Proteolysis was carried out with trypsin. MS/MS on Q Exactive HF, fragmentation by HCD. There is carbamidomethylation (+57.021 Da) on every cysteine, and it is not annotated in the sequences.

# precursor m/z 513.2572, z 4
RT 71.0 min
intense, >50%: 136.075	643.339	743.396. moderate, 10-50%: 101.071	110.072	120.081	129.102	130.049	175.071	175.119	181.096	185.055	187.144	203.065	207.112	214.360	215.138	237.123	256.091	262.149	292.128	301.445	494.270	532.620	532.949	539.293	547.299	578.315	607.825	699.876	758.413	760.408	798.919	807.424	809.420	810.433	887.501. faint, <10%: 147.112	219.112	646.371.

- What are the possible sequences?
  DSAYQSIAHYRPVSNVSR - 0.99

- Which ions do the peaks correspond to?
  imm Q = 101.071, imm H = 110.072, imm Y = 136.075, a2 = 175.071, y1 = 175.119, b2-H2O = 185.055, b2 = 203.065, b3-H2O = 256.091, y2 = 262.149, internal-YQ = 292.128, y9++ = 539.293, y10++ = 607.825, y11++ = 643.339, y12++ = 699.876, y13++ = 743.396, y7 = 758.413, y14-NH3++ = 798.919, y14++ = 807.424